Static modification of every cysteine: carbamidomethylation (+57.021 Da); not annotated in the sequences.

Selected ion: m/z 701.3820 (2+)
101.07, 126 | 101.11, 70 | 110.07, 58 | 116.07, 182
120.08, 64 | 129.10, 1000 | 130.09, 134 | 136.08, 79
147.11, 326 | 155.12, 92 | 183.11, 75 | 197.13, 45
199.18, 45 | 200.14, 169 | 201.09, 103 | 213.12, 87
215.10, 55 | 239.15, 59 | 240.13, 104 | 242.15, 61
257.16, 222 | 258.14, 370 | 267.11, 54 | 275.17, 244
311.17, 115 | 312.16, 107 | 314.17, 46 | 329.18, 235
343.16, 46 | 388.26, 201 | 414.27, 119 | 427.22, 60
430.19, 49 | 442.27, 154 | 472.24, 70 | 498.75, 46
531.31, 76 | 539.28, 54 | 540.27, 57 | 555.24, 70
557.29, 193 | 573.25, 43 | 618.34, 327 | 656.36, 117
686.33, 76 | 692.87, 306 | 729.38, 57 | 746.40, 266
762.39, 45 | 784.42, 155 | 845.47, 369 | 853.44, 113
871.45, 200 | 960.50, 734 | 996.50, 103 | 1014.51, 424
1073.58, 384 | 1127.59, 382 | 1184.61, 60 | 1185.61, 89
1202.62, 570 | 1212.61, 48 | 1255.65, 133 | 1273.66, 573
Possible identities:
#1 KAEIDVQSE(me)LQK (90%)
Modified residues: methylation on E9
Chemical formula: C60H104N16O22
Monoisotopic mass: 1400.7511 Da
Precursor error: -1.2 ppm
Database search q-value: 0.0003
Observed mass: 1400.749 Da
Fragment assignments:
101.07, 126 "imm. Q" | 101.11, 70 "a1" | 110.07, 58 "?" | 116.07, 182 "?"
120.08, 64 "?" | 129.10, 1000 "y1-H2O" | 130.09, 134 "y1-NH3" | 136.08, 79 "?"
147.11, 326 "y1" | 155.12, 92 "?" | 183.11, 75 "b2-NH3" | 197.13, 45 "?"
199.18, 45 "?" | 200.14, 169 "b2" | 201.09, 103 "int. AE" | 213.12, 87 "?"
215.10, 55 "int. DV" | 239.15, 59 "?" | 240.13, 104 "?" | 242.15, 61 "int. LQ"
257.16, 222 "y2-H2O" | 258.14, 370 "y2-NH3" | 267.11, 54 "?" | 275.17, 244 "y2"
311.17, 115 "b3-H2O" | 312.16, 107 "b3-NH3" | 314.17, 46 "int. AEI" | 329.18, 235 "b3"
343.16, 46 "int. DVQ" | 388.26, 201 "y3" | 414.27, 119 "a4" | 427.22, 60 "b8-H2O 2+"
430.19, 49 "int. DVQS" | 442.27, 154 "b4" | 472.24, 70 "y8-NH3 2+" | 498.75, 46 "b9-H2O 2+"
531.31, 76 "y4" | 539.28, 54 "b5-H2O" | 540.27, 57 "b5-NH3" | 555.24, 70 "?"
557.29, 193 "b5" | 573.25, 43 "?" | 618.34, 327 "y5" | 656.36, 117 "b6"
686.33, 76 "?" | 692.87, 306 "precursor-NH3 2+" | 729.38, 57 "y6-NH3" | 746.40, 266 "y6"
762.39, 45 "?" | 784.42, 155 "b7" | 845.47, 369 "y7" | 853.44, 113 "b8-H2O"
871.45, 200 "b8" | 960.50, 734 "y8" | 996.50, 103 "b9-H2O" | 1014.51, 424 "b9"
1073.58, 384 "y9" | 1127.59, 382 "b10" | 1184.61, 60 "y10-H2O" | 1185.61, 89 "y10-NH3"
1202.62, 570 "y10" | 1212.61, 48 "?" | 1255.65, 133 "b11" | 1273.66, 573 "y11"

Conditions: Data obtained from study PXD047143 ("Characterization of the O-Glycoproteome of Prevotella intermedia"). Sample origin: Prevotella intermedia ATCC 25611 = DSM 20706. Conditions of this sample: strain: ATCC 25611. Digestion protease: trypsin. MS instrument: Orbitrap Fusion Lumos.